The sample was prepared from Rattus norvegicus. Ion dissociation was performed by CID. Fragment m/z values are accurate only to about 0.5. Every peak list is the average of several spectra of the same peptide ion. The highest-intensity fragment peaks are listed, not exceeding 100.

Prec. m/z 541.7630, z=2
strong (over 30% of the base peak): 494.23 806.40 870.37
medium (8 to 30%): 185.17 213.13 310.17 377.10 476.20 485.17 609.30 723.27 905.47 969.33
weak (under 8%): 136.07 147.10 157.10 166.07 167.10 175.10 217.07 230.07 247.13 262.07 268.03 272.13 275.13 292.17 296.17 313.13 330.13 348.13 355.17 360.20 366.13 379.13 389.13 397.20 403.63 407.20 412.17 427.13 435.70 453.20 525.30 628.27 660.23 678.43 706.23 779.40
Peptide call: IVM(ox)NDPSYK
Match confidence: high, 99%
Formula: C47H75N11O16S
Source protein: UDP-glucuronosyltransferase 2B1 (Ugt2b1, P09875)
Taxon: Rattus norvegicus
Labelled peaks:
y(4)+ 494.23
y(7)+ 870.37
y(6)+ 723.27
a(2)+ 185.17
y(4)-H2O+ or y(8)-H2O++ 476.20
y(8)+ 969.33
b(2)+ 213.13
y(8)++ 485.17
y(2)+ 310.17
y(5)+ 609.30
b(3)+ 360.20
y(7)++ 435.70
y(3)+ 397.20
y(6)-NH3+ 706.23
y(3)-H2O+ 379.13
y(1)+ 147.10
y(5)-H2O++ 296.17
y(2)-H2O+ 292.17
imm. Y 136.07